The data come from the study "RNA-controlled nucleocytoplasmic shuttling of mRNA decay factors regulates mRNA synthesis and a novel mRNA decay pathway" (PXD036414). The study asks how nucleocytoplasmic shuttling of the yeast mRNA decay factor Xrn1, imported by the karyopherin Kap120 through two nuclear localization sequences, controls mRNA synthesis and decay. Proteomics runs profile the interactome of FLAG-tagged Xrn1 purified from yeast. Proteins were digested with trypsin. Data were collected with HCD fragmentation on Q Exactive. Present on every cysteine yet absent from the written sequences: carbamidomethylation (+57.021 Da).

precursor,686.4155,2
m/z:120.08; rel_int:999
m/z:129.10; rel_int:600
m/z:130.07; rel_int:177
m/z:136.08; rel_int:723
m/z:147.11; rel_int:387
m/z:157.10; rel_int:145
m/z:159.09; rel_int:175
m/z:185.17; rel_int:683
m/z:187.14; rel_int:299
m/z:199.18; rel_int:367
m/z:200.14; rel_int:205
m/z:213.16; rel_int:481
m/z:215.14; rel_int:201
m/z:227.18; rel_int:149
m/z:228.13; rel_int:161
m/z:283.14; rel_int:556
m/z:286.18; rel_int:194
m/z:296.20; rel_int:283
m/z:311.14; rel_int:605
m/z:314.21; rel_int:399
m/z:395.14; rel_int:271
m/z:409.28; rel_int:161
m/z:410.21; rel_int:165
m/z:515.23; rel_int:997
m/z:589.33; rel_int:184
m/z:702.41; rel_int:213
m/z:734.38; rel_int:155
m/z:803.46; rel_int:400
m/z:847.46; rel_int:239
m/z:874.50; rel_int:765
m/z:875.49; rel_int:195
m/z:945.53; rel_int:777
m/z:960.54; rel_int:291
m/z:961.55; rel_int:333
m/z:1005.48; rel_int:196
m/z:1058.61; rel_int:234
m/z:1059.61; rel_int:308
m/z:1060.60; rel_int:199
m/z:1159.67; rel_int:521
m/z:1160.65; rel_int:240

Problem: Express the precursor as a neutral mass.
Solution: The neutral mass is 1370.816 Da, from (m/z − 1.00728) × 2.

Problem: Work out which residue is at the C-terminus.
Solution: K = lysine.

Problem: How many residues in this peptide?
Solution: 13 residues.

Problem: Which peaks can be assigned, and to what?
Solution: y(1) +K = 147.11, y(5) = 589.33, y(6) +L = 702.41, y(7) +T = 803.46, y(8) +A = 874.50, y(9) +A = 945.53, y(10) +L = 1058.61, y(11) +T = 1159.67, b(2) +LV = 213.16, b(3) +T = 314.21, y(1)-H2O = 129.10, b(3)-H2O = 296.20, b(4)-H2O = 409.28, a(2) = 185.17, int. TLA = 286.18, y(10) iso1 = 1059.61

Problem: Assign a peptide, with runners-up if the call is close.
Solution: LVTLAATLNNITK
Estimated confidence: confident

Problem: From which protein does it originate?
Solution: ATP-dependent RNA helicase DBP7 (DBP7, P36120), residues 403 to 415.

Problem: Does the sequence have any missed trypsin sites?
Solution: Zero missed sites.

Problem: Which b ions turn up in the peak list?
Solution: b2 and b3.

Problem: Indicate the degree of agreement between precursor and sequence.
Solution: That is an error of +2.3 ppm, since the calculated m/z is 686.4139.